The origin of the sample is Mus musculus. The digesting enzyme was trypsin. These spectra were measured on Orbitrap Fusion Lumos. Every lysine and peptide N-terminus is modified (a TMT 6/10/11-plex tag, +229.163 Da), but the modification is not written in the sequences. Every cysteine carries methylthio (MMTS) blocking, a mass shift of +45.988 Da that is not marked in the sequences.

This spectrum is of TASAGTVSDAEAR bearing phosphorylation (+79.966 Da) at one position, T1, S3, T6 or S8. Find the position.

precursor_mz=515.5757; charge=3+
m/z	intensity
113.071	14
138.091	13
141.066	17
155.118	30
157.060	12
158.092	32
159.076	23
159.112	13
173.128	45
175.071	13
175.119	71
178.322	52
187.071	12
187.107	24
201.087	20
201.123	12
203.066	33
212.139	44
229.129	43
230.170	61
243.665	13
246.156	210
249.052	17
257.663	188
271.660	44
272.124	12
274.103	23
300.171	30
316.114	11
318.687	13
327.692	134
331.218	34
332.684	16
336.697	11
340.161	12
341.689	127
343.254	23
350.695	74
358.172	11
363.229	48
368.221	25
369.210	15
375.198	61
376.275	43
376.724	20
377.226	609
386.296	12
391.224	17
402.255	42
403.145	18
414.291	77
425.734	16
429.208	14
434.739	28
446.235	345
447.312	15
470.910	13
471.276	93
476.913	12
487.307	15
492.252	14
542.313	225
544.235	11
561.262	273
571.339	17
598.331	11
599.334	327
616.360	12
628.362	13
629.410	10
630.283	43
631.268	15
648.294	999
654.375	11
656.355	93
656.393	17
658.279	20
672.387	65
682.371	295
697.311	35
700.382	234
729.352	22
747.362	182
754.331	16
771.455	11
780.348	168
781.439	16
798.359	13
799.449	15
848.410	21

The modification sits at S3, so the peptide is TAS(ph)AGTVSDAEAR. With the modification on S3 there is a fit to b1 at 331.218 and b2 at 402.255; with it on T1 there is not. Agreement with b5 at 697.311 and y8 at 848.410 is found for S3 but not for T6. Putting the modification on S3 matches y6 at 648.294, b5 at 697.311 and y7 at 747.362; putting it on S8 does not.

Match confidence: very high, 99%
Fragment matches: 175.119 [y1 +R]; 246.156 [y2 +A]; 375.198 [y3 +E]; 446.235 [y4 +A]; 561.262 [y5 +D]; 648.294 [y6 +S]; 747.362 [y7 +V]; 848.410 [y8 +T]; 331.218 [b1 +T]; 402.255 [b2 +A]; 697.311 [b5 +S(ph)AG]; 798.359 [b6 +T]; 158.092 [y1-NH3]; 229.129 [y2-NH3]; 358.172 [y3-NH3]; 429.208 [y4-NH3]; 544.235 [y5-NH3]; 630.283 [y6-H2O]; 631.268 [y6-NH3]; 729.352 [y7-H2O]; 471.276 [b3-H3PO4]; 542.313 [b4-H3PO4]; 599.334 [b5-H3PO4]; 700.382 [b6-H3PO4]; 780.348 [b6-H2O]; 799.449 [b7-H3PO4]; 141.066 [int(GT-H2O)]; 159.076 [int(GT)]; 159.112 [int(VS-CO)]; 173.128 [int(TV-CO)]; 175.071 [int(SD-CO)]; 187.071 [int(DA)]; 187.107 [int(VS)]; 201.087 [int(AE)]; 201.123 [int(TV)]; 203.066 [int(SD)]; 272.124 [int(AEA)]; 274.103 [int(SDA)]; 316.114 [int(DAE)]; 403.145 [int(SDAE)]; 230.170 [cleaved tag]